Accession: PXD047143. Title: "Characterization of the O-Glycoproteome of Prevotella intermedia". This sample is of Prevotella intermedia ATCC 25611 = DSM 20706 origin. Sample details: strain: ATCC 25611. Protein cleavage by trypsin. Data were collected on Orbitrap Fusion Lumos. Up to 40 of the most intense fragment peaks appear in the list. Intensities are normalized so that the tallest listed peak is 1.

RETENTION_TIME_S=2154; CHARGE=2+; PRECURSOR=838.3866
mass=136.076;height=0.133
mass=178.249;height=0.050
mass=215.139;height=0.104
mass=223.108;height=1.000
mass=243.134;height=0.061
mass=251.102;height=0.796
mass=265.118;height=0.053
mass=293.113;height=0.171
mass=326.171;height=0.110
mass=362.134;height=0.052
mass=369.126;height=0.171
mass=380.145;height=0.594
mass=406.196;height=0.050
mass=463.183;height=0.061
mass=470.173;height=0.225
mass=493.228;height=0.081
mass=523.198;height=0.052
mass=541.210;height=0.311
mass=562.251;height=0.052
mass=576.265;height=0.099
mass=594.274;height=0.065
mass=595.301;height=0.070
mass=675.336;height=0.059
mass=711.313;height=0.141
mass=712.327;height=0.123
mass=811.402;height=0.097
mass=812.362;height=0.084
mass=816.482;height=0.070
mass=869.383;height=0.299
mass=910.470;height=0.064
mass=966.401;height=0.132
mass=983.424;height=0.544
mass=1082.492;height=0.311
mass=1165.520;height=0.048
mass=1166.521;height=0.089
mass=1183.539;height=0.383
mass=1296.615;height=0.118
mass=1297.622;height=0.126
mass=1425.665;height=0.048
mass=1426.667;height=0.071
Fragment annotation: [(369.126, "y(2) +C(cys)K"), (470.173, "y(3) +T"), (541.210, "y(4) +A"), (711.313, "y(6) +GI"), (812.362, "y(7) +T"), (869.383, "y(8) +G"), (983.424, "y(9) +N"), (1082.492, "y(10) +V"), (1183.539, "y(11) +T"), (1296.615, "y(12) +L"), (1425.665, "y(13) +E"), (251.102, "b(2) +SY"), (380.145, "b(3) +E"), (493.228, "b(4) +L"), (594.274, "b(5) +T"), (523.198, "y(4)-H2O"), (966.401, "y(9)-NH3"), (1165.520, "y(11)-H2O"), (1166.521, "y(11)-NH3"), (362.134, "b(3)-H2O"), (576.265, "b(5)-H2O"), (675.336, "b(6)-H2O"), (223.108, "a(2)"), (215.139, "LT internal"), (243.134, "EL internal"), (265.118, "YE-CO internal"), (293.113, "YE internal"), (406.196, "YEL internal"), (136.076, "immonium Y"), (1297.622, "y(12) 13C"), (1426.667, "y(13) 13C")]
What it could be:
  SYELTVNGTGIATC(cys)K (90%)
PTMs: cysteinylation on C14 | Intensity explained: 90% | Bond coverage: 11 of 14 | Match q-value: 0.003 | Observed mass: 1674.759 Da | Order not shown by the fragments: S1-Y2, G10-I11, C14-K15